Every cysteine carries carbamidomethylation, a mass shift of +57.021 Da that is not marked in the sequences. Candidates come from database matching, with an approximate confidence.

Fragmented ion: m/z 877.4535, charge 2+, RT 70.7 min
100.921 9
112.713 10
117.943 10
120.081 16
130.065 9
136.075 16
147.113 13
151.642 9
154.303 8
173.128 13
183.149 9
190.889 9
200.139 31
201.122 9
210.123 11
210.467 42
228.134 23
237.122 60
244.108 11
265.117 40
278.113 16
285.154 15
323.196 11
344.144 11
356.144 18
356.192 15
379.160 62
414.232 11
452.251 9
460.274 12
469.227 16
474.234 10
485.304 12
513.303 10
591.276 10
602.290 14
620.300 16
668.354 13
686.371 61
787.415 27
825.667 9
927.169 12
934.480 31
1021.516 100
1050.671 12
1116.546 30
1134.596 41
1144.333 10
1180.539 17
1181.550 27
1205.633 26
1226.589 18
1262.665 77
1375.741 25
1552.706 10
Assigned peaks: immonium F at 120.08, immonium Y at 136.08, y1 at 147.11, y2-H2O at 200.14, y2-NH3 at 201.12, int(NL) at 228.13, a2 at 237.12, b2 at 265.12, int(YN) at 278.11, int(NLG) at 285.15, int(PEE) at 356.14, int(NLGA) at 356.19, b3 at 379.16, y4 at 460.27, int(PEEL) at 469.23, b4-H2O at 474.23, b6-H2O at 602.29, b6 at 620.30, y6-H2O at 668.35, y6 at 686.37, y7 at 787.42, y8 at 934.48, y9 at 1021.52, y10 at 1134.60, y11 at 1205.63, y12 at 1262.67, y13 at 1375.74
Best match: TYNLGAISFTPEELAK (very strong)
Mods: none
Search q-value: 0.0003
Precursor neutral mass: 1752.892 Da

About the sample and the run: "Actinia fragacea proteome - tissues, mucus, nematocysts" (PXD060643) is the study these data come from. Organism(s): Actinia fragacea. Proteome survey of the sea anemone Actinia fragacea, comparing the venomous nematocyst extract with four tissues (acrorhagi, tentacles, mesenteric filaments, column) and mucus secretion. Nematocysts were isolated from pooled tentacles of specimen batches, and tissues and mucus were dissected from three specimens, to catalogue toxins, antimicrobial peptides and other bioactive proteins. Experimental condition: material: nematocysts; extract: SDT buffer protein extract, trypsin digest. Protease used: trypsin. Instrument | Q Exactive HF.